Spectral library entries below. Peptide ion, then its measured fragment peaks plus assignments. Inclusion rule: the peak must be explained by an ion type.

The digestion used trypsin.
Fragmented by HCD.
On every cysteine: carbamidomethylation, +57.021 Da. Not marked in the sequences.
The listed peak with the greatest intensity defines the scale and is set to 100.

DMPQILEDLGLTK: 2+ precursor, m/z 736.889
129.102 | 13.23 (y1-H2O) / 147.113 | 10.02 (y1) / 198.123 | 11.84 (PQ-CO internal) / 201.123 | 4.67 (DL-CO internal) / 219.080 | 21.15 (a2) /
226.118 | 87.99 (PQ internal) / 229.118 | 5.72 (DL internal) / 247.075 | 6.56 (b2) / 248.160 | 12.67 (y2) / 339.202 | 30.35 (PQI internal) /
361.244 | 4.44 (y3) / 418.266 | 10.70 (y4) / 452.285 | 4.80 (PQIL internal) / 472.186 | 6.87 (b4) / 531.349 | 20.35 (y5) /
556.321 | 5.50 (y10-H2O²⁺) / 581.328 | 4.40 (PQILE internal) / 605.340 | 26.37 (y11-NH3²⁺) / 613.853 | 100.00 (y11²⁺) / 646.376 | 17.21 (y6) /
696.355 | 9.19 (PQILED internal) / 775.418 | 36.11 (y7) / 888.502 | 83.69 (y8) / 1001.586 | 82.32 (y9) / 1112.619 | 12.54 (y10-NH3) /
1129.644 | 17.71 (y10) / 1226.696 | 25.00 (y11)
Certainty: 0.90
Runners-up: DMPQILEDLGITK (confidence 0.10)